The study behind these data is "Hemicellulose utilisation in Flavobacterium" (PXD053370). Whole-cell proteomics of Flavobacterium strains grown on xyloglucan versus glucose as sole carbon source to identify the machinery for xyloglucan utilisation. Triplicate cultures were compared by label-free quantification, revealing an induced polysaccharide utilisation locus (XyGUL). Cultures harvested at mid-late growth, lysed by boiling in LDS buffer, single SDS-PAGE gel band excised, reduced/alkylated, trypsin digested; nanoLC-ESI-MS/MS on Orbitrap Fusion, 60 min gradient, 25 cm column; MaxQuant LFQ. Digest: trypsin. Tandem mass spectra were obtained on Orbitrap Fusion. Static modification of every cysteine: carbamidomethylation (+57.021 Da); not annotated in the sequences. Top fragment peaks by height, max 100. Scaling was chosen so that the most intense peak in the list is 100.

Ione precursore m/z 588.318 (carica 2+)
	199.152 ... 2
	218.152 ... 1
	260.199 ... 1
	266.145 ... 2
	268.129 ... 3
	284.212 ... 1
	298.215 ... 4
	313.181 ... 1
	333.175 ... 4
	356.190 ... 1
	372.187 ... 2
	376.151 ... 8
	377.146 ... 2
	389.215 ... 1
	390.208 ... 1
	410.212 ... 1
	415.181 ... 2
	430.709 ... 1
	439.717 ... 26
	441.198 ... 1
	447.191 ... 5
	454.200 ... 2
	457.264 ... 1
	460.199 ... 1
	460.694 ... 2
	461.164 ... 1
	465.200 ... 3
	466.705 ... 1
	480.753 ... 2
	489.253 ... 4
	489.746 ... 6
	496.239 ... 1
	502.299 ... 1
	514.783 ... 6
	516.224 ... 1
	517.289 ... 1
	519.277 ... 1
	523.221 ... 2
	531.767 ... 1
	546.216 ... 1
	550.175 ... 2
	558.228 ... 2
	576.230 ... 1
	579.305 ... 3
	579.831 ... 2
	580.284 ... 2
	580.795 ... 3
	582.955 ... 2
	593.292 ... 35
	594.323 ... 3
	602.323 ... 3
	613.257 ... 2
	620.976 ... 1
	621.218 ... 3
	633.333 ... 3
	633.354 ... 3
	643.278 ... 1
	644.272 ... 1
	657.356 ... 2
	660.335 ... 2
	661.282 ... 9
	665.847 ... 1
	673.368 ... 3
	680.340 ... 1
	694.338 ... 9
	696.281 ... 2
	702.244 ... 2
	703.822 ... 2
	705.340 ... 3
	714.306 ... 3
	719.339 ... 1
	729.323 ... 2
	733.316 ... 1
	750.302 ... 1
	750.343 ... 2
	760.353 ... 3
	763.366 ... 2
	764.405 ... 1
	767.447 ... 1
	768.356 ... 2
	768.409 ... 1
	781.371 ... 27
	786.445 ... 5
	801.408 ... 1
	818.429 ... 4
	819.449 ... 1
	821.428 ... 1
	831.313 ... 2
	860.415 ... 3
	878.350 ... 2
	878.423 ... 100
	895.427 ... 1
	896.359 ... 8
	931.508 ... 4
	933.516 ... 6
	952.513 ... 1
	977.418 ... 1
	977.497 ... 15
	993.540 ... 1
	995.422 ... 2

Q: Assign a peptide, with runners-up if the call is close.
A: VVVPSTPYDAK
Certainty: firm, 99%

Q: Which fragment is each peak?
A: y2 218.152, y3 333.175, y4 496.239, y5 593.292, y6 694.338, y7 781.371, y8 878.423, y8++ 439.717, y9 977.497, y9++ 489.253, b3 298.215, y7-H2O 763.366, y8-H2O 860.415, y8-H2O++ 430.709, precursor-H2O++ 579.305, internal-PYD 376.151, internal-PSTPYD 661.282

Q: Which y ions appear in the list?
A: y2, y3, y4, y5, y6, y7, y8 and y9.